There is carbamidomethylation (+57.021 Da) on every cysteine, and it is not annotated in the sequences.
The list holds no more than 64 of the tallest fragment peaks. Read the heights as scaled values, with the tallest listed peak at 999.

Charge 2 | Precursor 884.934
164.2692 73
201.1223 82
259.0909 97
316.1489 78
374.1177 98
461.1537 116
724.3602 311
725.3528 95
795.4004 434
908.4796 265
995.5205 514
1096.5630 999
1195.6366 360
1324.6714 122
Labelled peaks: 1096.5630 = y10, 995.5205 = y9, 795.4004 = y7, 1195.6366 = y11, 724.3602 = y6, 908.4796 = y8, 1324.6714 = y12, 461.1537 = int(SDEE), 374.1177 = int(DEE), 259.0909 = int(EE), 201.1223 = b2, 316.1489 = b3
Proposed peptide: LSDEEVTSLASYVAER, probability 99%
Chemical formula: C75H121N19O30; Calculated mass: 1767.8527 Da; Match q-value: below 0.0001; Species: Chlamydomonas reinhardtii; Stretches of unproven order: L1-S2, S11-R16

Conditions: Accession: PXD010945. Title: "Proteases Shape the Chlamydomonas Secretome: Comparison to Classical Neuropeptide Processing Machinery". The specimen is from Chlamydomonas reinhardtii. The sample: material: soluble secretome of mating gametes; extract: SDS-PAGE gel slice, tryptic digest. Peptides were produced with trypsin as the protease. Source instrument: Orbitrap Fusion.